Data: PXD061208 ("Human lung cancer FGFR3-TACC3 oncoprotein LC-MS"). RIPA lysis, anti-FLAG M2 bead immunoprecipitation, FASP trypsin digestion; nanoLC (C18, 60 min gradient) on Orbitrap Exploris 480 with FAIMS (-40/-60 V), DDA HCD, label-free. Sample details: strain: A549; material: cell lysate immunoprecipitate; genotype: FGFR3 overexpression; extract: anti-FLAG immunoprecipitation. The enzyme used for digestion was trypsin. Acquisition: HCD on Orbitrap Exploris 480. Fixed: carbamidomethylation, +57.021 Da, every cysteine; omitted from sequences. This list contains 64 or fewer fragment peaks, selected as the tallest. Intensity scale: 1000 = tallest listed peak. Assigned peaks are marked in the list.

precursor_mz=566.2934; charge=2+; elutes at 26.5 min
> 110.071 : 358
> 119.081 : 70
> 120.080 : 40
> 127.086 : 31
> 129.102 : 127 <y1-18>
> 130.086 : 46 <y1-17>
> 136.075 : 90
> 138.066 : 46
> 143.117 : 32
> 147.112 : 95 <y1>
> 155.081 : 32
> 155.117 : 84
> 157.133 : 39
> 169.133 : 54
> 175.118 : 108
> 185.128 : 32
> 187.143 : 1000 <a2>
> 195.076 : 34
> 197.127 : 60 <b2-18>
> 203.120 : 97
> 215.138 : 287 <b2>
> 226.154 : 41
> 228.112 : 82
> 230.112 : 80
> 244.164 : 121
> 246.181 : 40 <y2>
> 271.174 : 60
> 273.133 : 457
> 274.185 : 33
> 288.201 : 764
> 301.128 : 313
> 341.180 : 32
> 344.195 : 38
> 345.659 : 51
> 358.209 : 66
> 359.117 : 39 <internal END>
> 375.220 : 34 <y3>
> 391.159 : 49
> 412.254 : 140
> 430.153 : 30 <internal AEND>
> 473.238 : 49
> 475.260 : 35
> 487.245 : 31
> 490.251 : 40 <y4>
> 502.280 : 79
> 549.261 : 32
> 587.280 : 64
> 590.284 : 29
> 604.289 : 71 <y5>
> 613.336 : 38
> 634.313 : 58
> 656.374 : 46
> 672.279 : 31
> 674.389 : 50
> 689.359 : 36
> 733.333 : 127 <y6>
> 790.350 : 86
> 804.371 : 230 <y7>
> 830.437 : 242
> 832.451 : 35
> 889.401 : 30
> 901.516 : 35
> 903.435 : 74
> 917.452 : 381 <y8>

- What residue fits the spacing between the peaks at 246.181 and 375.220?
  The residue matching the gap of 129.039 is glutamate (E), residue mass 129.043.

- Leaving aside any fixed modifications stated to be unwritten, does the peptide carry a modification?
  No.

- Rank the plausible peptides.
  TILAENDEVK
Posterior probability: 99%

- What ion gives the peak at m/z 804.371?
  m/z 804.371 is y7: the last 7 residues (AENDEVK), charge 1+.

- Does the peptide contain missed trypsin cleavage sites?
  Zero missed sites.

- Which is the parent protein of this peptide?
  Protein Jade-1 (JADE1, Q6IE81), residues 351 to 360.

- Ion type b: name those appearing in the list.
  b2.